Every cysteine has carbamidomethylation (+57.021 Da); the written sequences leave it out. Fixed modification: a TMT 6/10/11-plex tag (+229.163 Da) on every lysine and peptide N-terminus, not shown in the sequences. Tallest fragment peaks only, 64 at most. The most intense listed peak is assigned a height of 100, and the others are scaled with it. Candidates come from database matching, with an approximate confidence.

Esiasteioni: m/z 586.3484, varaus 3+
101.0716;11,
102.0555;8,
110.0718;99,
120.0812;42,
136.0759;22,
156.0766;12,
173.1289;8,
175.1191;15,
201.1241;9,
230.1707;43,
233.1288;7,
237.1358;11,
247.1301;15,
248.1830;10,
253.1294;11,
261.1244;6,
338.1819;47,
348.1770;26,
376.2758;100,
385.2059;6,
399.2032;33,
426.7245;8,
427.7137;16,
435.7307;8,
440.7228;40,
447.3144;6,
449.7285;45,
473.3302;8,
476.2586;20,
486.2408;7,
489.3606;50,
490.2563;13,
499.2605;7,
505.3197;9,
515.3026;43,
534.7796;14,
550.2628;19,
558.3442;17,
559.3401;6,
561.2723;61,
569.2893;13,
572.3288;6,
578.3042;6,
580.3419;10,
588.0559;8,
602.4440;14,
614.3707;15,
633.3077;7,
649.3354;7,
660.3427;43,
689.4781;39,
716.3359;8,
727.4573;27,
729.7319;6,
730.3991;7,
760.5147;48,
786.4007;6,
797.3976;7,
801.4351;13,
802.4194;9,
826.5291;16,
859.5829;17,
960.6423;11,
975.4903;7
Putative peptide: DTDVHTVASLLK, almost certain
Theoretical neutral mass: 1756.0136 Da | Mass error: +5.5 ppm | Protein match: Rho GTPase activating protein 25 (Arhgap25, A0A8I6A5M6) | Taxon: Rattus norvegicus | Observed mass: 1756.023 Da | Residues the ladder does not order: D1-D3
What each peak is:
101.0716;11 (?),
102.0555;8 (?),
110.0718;99 (immonium H),
120.0812;42 (?),
136.0759;22 (?),
156.0766;12 (?),
173.1289;8 (int(TV-CO)),
175.1191;15 (?),
201.1241;9 (int(TV)),
230.1707;43 (whole tag),
233.1288;7 (?),
237.1358;11 (int(VH)),
247.1301;15 (?),
248.1830;10 (?),
253.1294;11 (?),
261.1244;6 (?),
338.1819;47 (int(VHT)),
348.1770;26 (?),
376.2758;100 (y1),
385.2059;6 (?),
399.2032;33 (b5^2),
426.7245;8 (?),
427.7137;16 (?),
435.7307;8 (?),
440.7228;40 (b6-H2O^2),
447.3144;6 (?),
449.7285;45 (b6^2),
473.3302;8 (?),
476.2586;20 (?),
486.2408;7 (?),
489.3606;50 (y2),
490.2563;13 (b7-H2O^2),
499.2605;7 (b7^2),
505.3197;9 (?),
515.3026;43 (?),
534.7796;14 (b8^2),
550.2628;19 (?),
558.3442;17 (?),
559.3401;6 (?),
561.2723;61 (b3),
569.2893;13 (b9-H2O^2),
572.3288;6 (?),
578.3042;6 (?),
580.3419;10 (prec-H2O^3),
588.0559;8 (?),
602.4440;14 (y3),
614.3707;15 (?),
633.3077;7 (?),
649.3354;7 (?),
660.3427;43 (b4),
689.4781;39 (y4),
716.3359;8 (?),
727.4573;27 (?),
729.7319;6 (?),
730.3991;7 (?),
760.5147;48 (y5),
786.4007;6 (?),
797.3976;7 (b5),
801.4351;13 (?),
802.4194;9 (?),
826.5291;16 (?),
859.5829;17 (y6),
960.6423;11 (?),
975.4903;7 (?)

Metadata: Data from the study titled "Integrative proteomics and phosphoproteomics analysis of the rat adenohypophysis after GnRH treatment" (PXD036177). Species of origin: Rattus norvegicus. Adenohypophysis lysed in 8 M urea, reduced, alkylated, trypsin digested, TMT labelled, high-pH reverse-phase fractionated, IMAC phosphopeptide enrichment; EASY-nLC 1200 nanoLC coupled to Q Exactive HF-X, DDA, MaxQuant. Sample details: material: adenohypophysis; multiplexed conditions: negative control and GnRH (gonadorelin) treated. Digestion of the proteins employed trypsin. MS/MS fragmentation: HCD.